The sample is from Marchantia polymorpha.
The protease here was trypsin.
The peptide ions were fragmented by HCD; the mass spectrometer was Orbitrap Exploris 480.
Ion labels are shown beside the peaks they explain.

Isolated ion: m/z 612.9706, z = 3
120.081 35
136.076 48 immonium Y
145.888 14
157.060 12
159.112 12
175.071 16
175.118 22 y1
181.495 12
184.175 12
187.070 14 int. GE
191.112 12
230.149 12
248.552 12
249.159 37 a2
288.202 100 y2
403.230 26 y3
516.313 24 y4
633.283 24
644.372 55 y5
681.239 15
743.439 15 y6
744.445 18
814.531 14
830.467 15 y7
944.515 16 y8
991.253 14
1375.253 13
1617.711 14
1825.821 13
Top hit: IYGETDDVNSVQLDIR (high, 99%)
Modifications: none
Chemical formula: C78H125N21O30
Precursor mass error: -0.1 ppm
Explained intensity: 58%
Order not shown by the fragments: I1-V8